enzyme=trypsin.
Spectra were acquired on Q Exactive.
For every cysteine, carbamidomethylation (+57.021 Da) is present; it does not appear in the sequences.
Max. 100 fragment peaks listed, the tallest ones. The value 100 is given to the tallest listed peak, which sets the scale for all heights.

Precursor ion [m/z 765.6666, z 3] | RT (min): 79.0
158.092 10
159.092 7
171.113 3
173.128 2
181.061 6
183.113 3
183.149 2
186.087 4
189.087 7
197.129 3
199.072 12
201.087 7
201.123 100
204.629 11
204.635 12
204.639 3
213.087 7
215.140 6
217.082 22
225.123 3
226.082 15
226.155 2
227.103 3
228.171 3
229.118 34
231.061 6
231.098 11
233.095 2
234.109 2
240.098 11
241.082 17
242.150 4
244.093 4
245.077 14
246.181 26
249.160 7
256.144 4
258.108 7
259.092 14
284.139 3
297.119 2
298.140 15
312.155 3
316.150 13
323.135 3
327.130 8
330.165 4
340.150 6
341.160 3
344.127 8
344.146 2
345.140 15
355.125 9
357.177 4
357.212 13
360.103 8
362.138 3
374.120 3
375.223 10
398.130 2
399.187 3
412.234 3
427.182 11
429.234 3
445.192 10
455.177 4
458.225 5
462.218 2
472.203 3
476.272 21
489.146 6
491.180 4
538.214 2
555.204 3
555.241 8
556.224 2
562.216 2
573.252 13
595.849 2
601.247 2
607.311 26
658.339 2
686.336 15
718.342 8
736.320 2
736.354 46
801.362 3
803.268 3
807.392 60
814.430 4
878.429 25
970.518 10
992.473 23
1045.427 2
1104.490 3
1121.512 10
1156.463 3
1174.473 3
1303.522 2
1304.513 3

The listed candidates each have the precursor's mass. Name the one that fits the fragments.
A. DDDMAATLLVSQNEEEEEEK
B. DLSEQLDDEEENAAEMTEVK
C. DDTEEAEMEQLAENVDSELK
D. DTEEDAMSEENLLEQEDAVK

Selected: B, DLSEQLDDEEENAAEMTEVK.

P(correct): 0.99
Fragment annotation: 158.092 is internal NA-CO | 186.087 is internal NA | 189.087 is internal SE-CO | 199.072 is internal SE-H2O | 201.087 is internal AE | 201.123 is a2 | 213.087 is internal TE-H2O | 217.082 is internal SE | 226.082 is internal EN-H2O | 228.171 is y2-H2O | 229.118 is b2 | 231.061 is internal DD | 231.098 is internal TE | 233.095 is internal MT | 240.098 is internal EQ-H2O | 241.082 is internal EE-H2O | 242.150 is internal QL | 244.093 is internal EN | 245.077 is internal DE | 246.181 is y2 | 258.108 is internal EQ | 259.092 is internal EE | 298.140 is b3-H2O | 312.155 is internal LSE-H2O | 316.150 is b3 | 327.130 is internal SEQ-H2O | 330.165 is internal LSE | 344.127 is internal EMT-H2O | 344.146 is internal LDD | 345.140 is internal SEQ | 357.177 is internal QLD | 357.212 is y3-H2O | 360.103 is internal DDE | 362.138 is internal EMT | 374.120 is internal DEE | 375.223 is y3 | 427.182 is b4-H2O | 445.192 is b4 | 458.225 is internal LSEQ | 472.203 is internal QLDD | 476.272 is y4 | 489.146 is internal DDEE | 491.180 is internal EMTE | 555.241 is b5-H2O | 556.224 is b5-NH3 | 573.252 is b5 | 607.311 is y5 | 658.339 is a6 | 686.336 is b6 | 718.342 is y6-H2O | 736.354 is y6 | 801.362 is b7 | 807.392 is y7 | 878.429 is y8 | 992.473 is y9 | 1045.427 is b9 | 1104.490 is y10-NH3 | 1121.512 is y10 | 1156.463 is b10-H2O | 1174.473 is b10 | 1303.522 is b11